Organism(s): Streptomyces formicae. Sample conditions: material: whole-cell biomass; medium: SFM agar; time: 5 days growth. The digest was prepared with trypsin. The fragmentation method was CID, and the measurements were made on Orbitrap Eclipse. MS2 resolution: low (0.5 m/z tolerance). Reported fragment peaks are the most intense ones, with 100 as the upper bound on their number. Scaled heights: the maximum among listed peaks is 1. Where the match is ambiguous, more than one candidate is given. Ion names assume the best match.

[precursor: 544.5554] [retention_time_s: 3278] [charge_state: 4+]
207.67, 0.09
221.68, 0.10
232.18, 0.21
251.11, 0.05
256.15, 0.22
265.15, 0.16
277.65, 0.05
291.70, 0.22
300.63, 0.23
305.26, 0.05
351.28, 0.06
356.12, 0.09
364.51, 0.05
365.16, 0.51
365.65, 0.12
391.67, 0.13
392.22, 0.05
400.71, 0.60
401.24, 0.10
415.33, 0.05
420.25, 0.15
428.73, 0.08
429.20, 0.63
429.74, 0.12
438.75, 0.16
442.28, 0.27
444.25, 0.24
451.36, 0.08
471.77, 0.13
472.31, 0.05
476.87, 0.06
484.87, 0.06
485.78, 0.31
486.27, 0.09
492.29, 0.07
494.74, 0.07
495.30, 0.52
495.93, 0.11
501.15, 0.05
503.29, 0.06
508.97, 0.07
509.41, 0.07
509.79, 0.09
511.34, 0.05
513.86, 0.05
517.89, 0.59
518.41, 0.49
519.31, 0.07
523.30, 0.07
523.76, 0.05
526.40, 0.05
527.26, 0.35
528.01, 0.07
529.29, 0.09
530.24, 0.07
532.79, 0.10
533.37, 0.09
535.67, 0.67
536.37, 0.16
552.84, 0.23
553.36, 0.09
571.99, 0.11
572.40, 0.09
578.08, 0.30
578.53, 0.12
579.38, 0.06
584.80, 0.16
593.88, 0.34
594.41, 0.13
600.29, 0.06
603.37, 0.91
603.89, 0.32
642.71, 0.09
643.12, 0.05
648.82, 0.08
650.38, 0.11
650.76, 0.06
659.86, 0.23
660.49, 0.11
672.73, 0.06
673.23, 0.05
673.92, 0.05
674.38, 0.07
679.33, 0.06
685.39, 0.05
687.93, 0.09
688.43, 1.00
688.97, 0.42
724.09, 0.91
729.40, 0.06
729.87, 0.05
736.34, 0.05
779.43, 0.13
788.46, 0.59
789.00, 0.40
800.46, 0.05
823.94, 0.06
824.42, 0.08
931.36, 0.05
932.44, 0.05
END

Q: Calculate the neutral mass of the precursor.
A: The m/z less the proton mass (1.00728), all multiplied by 4, is 2174.192 Da.

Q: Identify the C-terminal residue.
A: Arginine (R)

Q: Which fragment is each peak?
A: 232.18: y2 +GR, 444.25: y4 +PD, 495.30: y6^2 +LK[TMTpro], 552.84: y7^2 +D, 603.37: y8^2 +T, 659.86: y9^2 +L, 688.43: y10^2 +G, 724.09: y11^2 +A, 788.46: y12^2 +E, 824.42: y13^2 +A, 442.28: b1 +[TMTpro]-H, 221.68: b1^2, 529.29: b2 +S, 265.15: b2^2, 600.29: b3 +A, 300.63: b3^2, 729.40: b4 +E, 365.16: b4^2, 800.46: b5 +A, 400.71: b5^2, 429.20: b6^2 +G, 485.78: b7^2 +L, 536.37: b8^2 +T, 593.88: b9^2 +D, 650.38: b10^2 +L, 511.34: b2-H2O

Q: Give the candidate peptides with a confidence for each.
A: [TMTpro]-HSAEAGLTDLK[TMTpro]PDGR
How sure: 0.99
Alternatives: -

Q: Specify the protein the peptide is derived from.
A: Regulator of the mannose operon, ManO (KY5_3191c, A0A291Q942), residues 38 to 52.

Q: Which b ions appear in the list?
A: b1, b2, b3, b4, b5, b6, b7, b8, b9 and b10.